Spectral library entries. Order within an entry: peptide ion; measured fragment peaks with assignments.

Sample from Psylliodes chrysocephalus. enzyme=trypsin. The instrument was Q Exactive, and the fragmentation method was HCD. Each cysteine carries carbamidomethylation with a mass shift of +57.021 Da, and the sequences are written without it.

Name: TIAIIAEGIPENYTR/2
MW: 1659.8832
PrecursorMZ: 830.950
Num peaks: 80
127.722 2
127.733 2
136.076 2 immonium Y
140.287 1
157.133 12 int. IA-CO
175.119 5 y1
185.129 10 int. IA
187.144 29 a2
199.181 4 int. II-CO
215.139 40 b2
215.163 1
227.176 3 int. II
244.093 4 int. EN
253.190 2
258.108 1 int. AEG
268.165 5 b3-H2O
276.166 2 y2
286.176 92 b3
286.205 1
298.212 8 int. IAI
305.106 2
310.213 3
314.171 3 int. IAE
315.129 2
328.225 2
339.205 1
343.196 2
354.240 3
357.214 5
369.250 3 int. AIIA
371.191 3 int. IAEG
371.265 17 a4
381.249 11 b4-H2O
397.209 2 int. EGIP
399.260 42 b4
439.231 3 y3
452.286 7
454.232 2 int. IPEN
456.282 2
470.299 9
484.276 2
484.348 3 a5
486.259 3
494.333 6 b5-H2O
498.291 2
512.344 8 b5
543.277 1
553.274 7 y4
555.308 4
565.373 5 b6-H2O
567.319 3
581.329 6
583.380 3 b6
585.342 13
599.340 4
638.350 5
656.359 5
668.405 1
672.372 4
694.412 3 b7-H2O
751.437 6 b8-H2O
762.344 6 y6-NH3
769.447 6 b8
779.369 100 y6
785.457 1
848.394 1
892.452 10 y7
949.474 54 y8
971.527 6
995.470 1
1060.507 2 y9-H2O
1072.576 6
1078.515 35 y9
1149.553 71 y10
1155.496 2
1235.636 4
1262.637 49 y11
1375.734 6
1446.753 8 y13
1478.726 3
ID confidence: high, 99%

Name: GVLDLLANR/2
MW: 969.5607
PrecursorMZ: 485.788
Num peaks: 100
70.066 10
72.081 20 immonium V
74.061 3
77.930 1
83.613 2
84.045 3
84.081 5
86.097 100 immonium L/I
87.056 3 immonium N
88.040 2 immonium D
101.071 2
102.055 3
104.053 6
110.072 5
119.082 6
120.081 24
129.102 83 a2
130.086 3
136.076 8
143.118 9
147.113 8
148.060 3
156.077 8
157.097 45 b2
159.092 5
159.113 19
170.061 2
171.113 7
173.129 3
175.087 13
175.119 15 y1
183.112 5
185.165 3 int. VL-CO
187.087 3
187.108 5
195.077 3
197.128 2
197.165 2
199.180 5 int. LL-CO
201.124 13 int. LD-CO
212.103 2
213.088 1
213.159 2 int. VL
215.139 1
216.160 1
225.160 7
227.176 3 int. LL
229.118 19 int. LD
230.113 9
260.195 3
270.181 10 b3
272.137 4 y2-NH3
286.140 4
289.163 6 y2
294.185 1
300.671 2
305.111 2
306.160 8
334.153 3
342.202 9 int. LDL
343.172 2 y3-NH3
351.692 6
357.215 3 a4
360.199 42 y3
372.706 1
376.189 1
385.208 9 b4
399.224 2
407.745 1 y7^2
409.283 3
427.293 2
433.692 3
451.232 3
453.273 2
454.700 3
456.258 3 y4-NH3
463.705 10
470.297 3 a5
473.283 45 y4
476.783 3 prec-H2O^2
477.213 2
492.240 2
498.295 3 b5
508.285 6
516.317 2
520.345 7
577.861 2
586.367 39 y5
600.337 3
605.323 1
619.320 3
621.334 2
629.398 5
636.346 13
684.374 1
701.394 51 y6
702.387 22
742.481 7
814.477 27 y7
822.422 2
ID confidence: high, 99%

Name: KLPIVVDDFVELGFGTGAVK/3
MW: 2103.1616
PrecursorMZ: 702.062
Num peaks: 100
147.113 12 y1
159.113 2 y3^2
169.134 2
171.113 3 int. LG
175.119 3
177.103 2
183.150 8 int. LP-CO
185.129 2
185.165 3 int. IV-CO
186.124 11
187.144 15
197.129 5
199.180 6
200.140 4
201.123 6 int. VE-CO
211.144 8 int. LP
213.160 2 int. IV
214.118 2
215.139 16 int. EL-CO
225.124 4 int. EL-H2O
227.176 4
228.134 5 int. GAV
229.119 9 int. VE
230.115 3 int. TGA
233.165 2
240.135 2
242.149 3
242.187 5 b2
243.134 4 int. EL
246.182 9 y2
254.149 2
260.197 3
276.134 3
286.175 3
287.135 4 int. GTGA
305.114 2
310.212 8 int. PIV
317.217 5 y3
330.130 3 int. VDD
340.194 4 y7^2
357.214 4 y4-NH3
358.210 3
374.240 12 y4
378.129 3 int. DDF
400.729 3
409.282 5 int. PIVV
425.244 2 y9^2
429.201 4 int. VVDD
440.762 3 b8^2
452.321 3 b4
473.216 6
475.289 9 y5
476.286 3
477.196 4 int. VDDF
491.223 3
500.294 3
514.294 4 b9^2
524.306 4 int. PIVVD
532.309 34 y6
551.397 7 b5
562.310 2
572.290 7
576.266 4
590.318 5
637.770 2
639.334 7 int. PIVVDD
650.461 4 b6
679.378 28 y7
712.436 7
715.346 2
718.389 5 y8-H2O
736.400 100 y8
765.488 2 b7
768.975 4
786.399 6
800.445 6
822.481 9
825.527 5
826.015 4
849.484 25 y9
871.483 2
880.515 24 b8
885.466 3
899.465 3
910.559 2
946.096 7
951.522 3
960.513 7 y10-H2O
978.526 26 y10
999.578 4
1009.552 3
1011.625 7
1014.517 4
1027.582 39 b9
1077.587 4 y11
1098.638 2
1126.654 12 b10
1128.617 4
1156.632 3
1255.695 24 b11
ID confidence: high, 99%

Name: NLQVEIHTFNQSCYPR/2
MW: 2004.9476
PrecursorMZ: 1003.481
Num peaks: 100
145.502 3
145.514 3
153.245 1
155.118 2
175.119 10 y1
183.113 5
200.139 29 a2
204.085 3
217.092 2
228.134 29 b2
242.150 3 int. LQ
245.162 7
246.683 2
250.854 2
251.009 2
251.151 3 int. IH
255.146 6 y2-NH3
272.172 19 y2
288.204 3
305.113 3
338.180 6 b3-H2O
339.166 12 b3-NH3
356.193 68 b3
357.175 16 int. QVE
369.212 2
427.268 3 a4
428.249 2
435.235 9 y3
438.237 6 b4-NH3
450.246 2
452.248 2
455.261 31 b4
456.256 3
470.259 6 int. LQVE
539.275 2
556.306 3 a5
566.290 2 b5-H2O
567.277 12 b5-NH3
580.307 2
584.303 38 b5
595.266 8 y4
598.314 2
646.288 7 y10-H2O^2
655.289 17 y10^2
669.393 2 a6
680.362 8 b6-NH3
682.291 12 y5
683.309 2
697.394 12 b6
698.380 2
702.832 3 y11-H2O^2
711.833 12 y11^2
758.344 2
767.352 7 y12-H2O^2
776.354 10 y12^2
806.453 7 a7
810.358 8 y6
817.399 6
825.893 16 y13^2
826.384 10
834.445 18 b7
872.401 3
880.908 11 y14-H2O^2
881.407 24 y14-NH3^2
889.912 12 y14^2
917.482 2 b8-H2O
924.397 24 y7
935.494 10 b8
939.473 3
946.462 10 y15^2
951.452 10
977.432 2
984.440 2
985.447 9
986.462 14
994.474 38 prec-H2O^2
994.971 64 prec-NH3^2
1039.519 25
1050.548 5
1071.470 32 y8
1082.564 3 b9
1088.576 3
1100.518 2
1154.484 3
1172.516 66 y9
1196.609 2 b10
1280.539 2
1291.564 6 y10-H2O
1292.552 9 y10-NH3
1309.574 100 y10
1324.670 2 b11
1405.640 2 y11-NH3
1422.659 43 y11
1533.690 3 y12-H2O
1551.700 49 y12
1561.682 2
1650.775 26 y13
1734.776 3
1735.815 3
1778.830 8 y14
ID confidence: high, 99%